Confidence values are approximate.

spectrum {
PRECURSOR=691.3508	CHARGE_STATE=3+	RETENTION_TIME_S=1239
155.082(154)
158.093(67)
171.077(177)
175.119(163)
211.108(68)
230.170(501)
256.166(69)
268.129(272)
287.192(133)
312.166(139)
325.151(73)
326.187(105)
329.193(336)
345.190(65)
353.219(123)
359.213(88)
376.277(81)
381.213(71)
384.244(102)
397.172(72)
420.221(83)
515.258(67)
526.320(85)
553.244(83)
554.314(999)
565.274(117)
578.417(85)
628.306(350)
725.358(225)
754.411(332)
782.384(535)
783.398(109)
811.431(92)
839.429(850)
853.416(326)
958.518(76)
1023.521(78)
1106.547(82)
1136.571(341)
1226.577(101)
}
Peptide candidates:
1) [+229.1629]-GPP[+15.9949]GPMGPP[+15.9949]GLAGPP[+15.9949]GEPGR (prob. 70%)
Neutral mass: 2071.031 Da
Marked peaks:
175.119 y(1)
329.193 y(3)
515.258 y(5)
628.306 y(6)
725.358 y(7)
782.384 y(8)
853.416 y(9)
1023.521 y(11)
1136.571 y(12)
287.192 b(1)
384.244 b(2)
554.314 b(4)
839.429 b(7)
1106.547 b(10)
158.093 y(1)-NH3
312.166 y(3)-NH3
526.320 a(4)
811.431 a(7)
155.082 int GP
171.077 int P[+15.9949]G
211.108 int PP[+15.9949]
268.129 int PP[+15.9949]G
325.151 int GPP[+15.9949]G
381.213 int PP[+15.9949]GL
397.172 int PP[+15.9949]GE
553.244 int PP[+15.9949]GPMG
230.170 tag ion

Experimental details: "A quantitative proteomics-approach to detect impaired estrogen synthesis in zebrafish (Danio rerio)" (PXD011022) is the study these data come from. Sampled organism(s): Danio rerio. Proteins were proteolysed with trypsin. The instrument in this experiment was Q Exactive.